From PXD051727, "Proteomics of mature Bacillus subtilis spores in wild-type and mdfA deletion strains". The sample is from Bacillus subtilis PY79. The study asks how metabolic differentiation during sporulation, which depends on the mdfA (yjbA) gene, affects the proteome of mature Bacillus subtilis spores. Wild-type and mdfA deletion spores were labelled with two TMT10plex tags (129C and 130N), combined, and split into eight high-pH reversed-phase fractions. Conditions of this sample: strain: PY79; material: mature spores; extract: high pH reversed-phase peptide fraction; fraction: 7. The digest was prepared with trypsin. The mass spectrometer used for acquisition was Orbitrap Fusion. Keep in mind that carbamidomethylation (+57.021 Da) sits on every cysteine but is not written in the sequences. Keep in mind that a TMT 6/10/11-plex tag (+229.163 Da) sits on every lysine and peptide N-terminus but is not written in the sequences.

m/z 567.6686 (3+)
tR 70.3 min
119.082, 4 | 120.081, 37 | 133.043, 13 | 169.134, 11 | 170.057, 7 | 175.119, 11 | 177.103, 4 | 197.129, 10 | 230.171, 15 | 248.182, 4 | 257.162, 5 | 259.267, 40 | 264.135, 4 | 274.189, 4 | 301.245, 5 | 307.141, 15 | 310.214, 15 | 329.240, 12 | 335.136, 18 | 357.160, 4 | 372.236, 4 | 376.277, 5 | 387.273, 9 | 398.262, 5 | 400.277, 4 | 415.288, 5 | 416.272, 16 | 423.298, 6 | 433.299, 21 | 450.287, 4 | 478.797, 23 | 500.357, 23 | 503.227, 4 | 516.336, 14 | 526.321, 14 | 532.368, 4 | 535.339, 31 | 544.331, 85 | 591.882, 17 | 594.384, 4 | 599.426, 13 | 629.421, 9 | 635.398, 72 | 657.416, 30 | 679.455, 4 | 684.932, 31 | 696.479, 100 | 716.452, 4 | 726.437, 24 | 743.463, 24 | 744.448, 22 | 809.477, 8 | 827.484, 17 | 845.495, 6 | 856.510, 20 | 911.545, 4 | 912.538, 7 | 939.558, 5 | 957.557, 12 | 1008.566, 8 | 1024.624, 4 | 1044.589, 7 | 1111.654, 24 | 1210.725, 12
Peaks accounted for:
175.119: y1
274.189: y2
387.273: y3
500.357: y4
599.426: y5
696.479: y6
856.510: y7
957.557: y8
1044.589: y9
329.240: b1
416.272: b2
544.331: b3
657.416: b4
744.448: b5
845.495: b6
257.162: y2-NH3
679.455: y6-NH3
398.262: b2-H2O
526.321: b3-H2O
726.437: b5-H2O
827.484: b6-H2O
301.245: a1
516.336: a3
629.421: a4
716.452: a5
169.134: int(PV-CO)
197.129: int(PV)
310.214: int(PVL)
357.160: int(CPV)
423.298: int(PVLI)
133.043: Imm-C(cam)
230.171: tag ion
Call: VSQLSTCPVLIVR (confidence 0.99)
Calculated mass: 1699.9858 Da
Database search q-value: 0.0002
From protein: Universal stress protein YxiE (yxiE, P42297)
Residues: 136-148
Taxon: Bacillus subtilis
Measured neutral mass: 1699.984 Da
Order not fixed by the main ion series: none